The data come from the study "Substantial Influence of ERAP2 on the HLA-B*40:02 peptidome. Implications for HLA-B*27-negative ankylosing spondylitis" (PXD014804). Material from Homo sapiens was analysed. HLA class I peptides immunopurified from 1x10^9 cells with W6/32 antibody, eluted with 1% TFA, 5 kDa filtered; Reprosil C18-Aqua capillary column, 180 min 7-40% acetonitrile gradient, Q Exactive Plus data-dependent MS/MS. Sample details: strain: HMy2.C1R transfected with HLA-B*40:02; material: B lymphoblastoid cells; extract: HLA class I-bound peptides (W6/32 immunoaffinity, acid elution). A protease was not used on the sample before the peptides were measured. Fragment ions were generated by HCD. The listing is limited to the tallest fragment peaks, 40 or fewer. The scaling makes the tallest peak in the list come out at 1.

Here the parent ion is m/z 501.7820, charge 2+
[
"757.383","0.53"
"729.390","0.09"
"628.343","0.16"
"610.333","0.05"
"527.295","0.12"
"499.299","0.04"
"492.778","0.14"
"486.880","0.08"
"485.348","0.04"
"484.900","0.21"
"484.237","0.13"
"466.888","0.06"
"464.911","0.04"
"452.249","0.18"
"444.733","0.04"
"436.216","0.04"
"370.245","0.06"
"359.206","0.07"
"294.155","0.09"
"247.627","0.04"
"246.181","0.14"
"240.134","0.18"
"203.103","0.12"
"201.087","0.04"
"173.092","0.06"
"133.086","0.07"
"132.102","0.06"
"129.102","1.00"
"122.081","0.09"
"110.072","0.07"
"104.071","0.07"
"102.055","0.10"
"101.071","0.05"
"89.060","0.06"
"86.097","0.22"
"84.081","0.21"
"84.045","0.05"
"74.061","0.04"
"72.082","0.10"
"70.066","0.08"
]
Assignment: REAGITEKV (prob. 0.75); RLSAEAEKV (prob. 0.25)
Another sequence also explains some of the peaks.
Precursor neutral mass: 1001.549 Da
Identified fragments (top candidate): V immonium = 72.082; T immonium = 74.061; E-H2O immonium = 84.045; K-NH3 immonium = 84.081; L/I immonium = 86.097; E immonium = 102.055; y2 = 246.181; y7²⁺ = 359.206; prec-H2O²⁺ = 492.778; a5 = 499.299; b5 = 527.295; b6-H2O = 610.333; b6 = 628.343; a7 = 729.390; b7 = 757.383